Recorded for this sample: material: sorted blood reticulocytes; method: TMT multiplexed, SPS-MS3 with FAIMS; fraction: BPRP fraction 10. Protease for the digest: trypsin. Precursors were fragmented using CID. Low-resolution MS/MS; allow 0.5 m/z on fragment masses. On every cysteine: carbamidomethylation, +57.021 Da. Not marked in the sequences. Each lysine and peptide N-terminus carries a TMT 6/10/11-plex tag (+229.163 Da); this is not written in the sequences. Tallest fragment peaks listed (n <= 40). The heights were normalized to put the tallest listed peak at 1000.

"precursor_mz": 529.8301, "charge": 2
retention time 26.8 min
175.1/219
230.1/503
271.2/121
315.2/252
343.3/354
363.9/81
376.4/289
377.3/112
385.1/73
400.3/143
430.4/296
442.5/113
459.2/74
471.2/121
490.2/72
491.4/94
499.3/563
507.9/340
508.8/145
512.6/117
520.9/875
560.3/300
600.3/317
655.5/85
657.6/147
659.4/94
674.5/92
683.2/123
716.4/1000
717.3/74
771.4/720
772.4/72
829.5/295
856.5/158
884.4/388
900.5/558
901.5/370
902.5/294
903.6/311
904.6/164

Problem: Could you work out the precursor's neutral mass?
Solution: Evaluating 2 × (m/z − 1.00728) gives 1057.646 Da.

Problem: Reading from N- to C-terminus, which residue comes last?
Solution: R, that is, arginine.

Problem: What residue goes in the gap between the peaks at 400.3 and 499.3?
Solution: Subtraction gives 99.0, which matches the residue mass of valine (V) (99.1).

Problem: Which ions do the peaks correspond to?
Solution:
- y1 +R, 175.1
- y4 +GNI, 459.2
- y4++, 230.1
- y5 +T, 560.3
- y6 +V, 659.4
- y7 +G, 716.4
- b1 +L, 343.3
- b2 +G, 400.3
- b3 +V, 499.3
- b4 +T, 600.3
- b6 +GN, 771.4
- b7 +I, 884.4
- y2-NH3, 271.2
- y3-NH3, 385.1
- a1, 315.2
- a3, 471.2
- parent-H2O++, 520.9
- y7 isotope, 717.3
- b6 isotope, 772.4

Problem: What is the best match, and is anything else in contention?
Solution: LGVTGNIR
Chance of being right: 99%

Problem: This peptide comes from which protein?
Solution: Protein kinase C delta type (Prkcd, P28867, Mus musculus), residues 589 to 596.

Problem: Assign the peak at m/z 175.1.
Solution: m/z 175.1 represents y1, namely the last residue (R), charge 1+.

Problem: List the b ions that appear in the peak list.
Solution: b1, b2, b3, b4, b6 and b7.